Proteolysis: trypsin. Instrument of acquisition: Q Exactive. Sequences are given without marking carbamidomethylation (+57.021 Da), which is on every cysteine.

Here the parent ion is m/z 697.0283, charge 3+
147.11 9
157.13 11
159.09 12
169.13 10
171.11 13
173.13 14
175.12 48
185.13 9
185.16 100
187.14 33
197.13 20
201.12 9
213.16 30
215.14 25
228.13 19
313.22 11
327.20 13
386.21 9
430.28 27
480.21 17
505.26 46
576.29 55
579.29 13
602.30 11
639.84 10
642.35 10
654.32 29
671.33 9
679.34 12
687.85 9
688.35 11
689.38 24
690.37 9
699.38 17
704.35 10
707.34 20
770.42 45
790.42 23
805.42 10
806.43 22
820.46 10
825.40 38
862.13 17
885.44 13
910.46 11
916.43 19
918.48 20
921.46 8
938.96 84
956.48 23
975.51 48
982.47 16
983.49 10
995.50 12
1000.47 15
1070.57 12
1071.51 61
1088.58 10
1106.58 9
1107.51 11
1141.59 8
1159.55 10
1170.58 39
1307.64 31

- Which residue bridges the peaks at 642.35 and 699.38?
  The peaks are 57.03 apart, matching glycine (G) with residue mass 57.02.

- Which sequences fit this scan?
  VLGGIGGEVHVDADAGPDALAR - high

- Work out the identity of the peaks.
  157.13 internal AL-28, 171.11 internal LG, 175.12 y1, 185.13 internal AL, 185.16 a2, 213.16 b2, 228.13 internal LGG, 327.20 b4, 430.28 y4, 642.35 y6, 654.32 y13^2, 699.38 y7, 770.42 y8, 825.40 y17^2, 885.44 y9, 910.46 y19^2, 938.96 y20^2, 956.48 y10, 995.50 y21^2, 1071.51 y11, 1170.58 y12, 1307.64 y13
Probably co-isolated: LKAEDGGPMTIGGATLAGAAMR, 3+, precursor 696.69. Ions: 313.22 b3, 505.26 y5, 576.29 y6, 689.38 y7, 790.42 y8, 918.48 y10, 975.51 y11, 1000.47 b10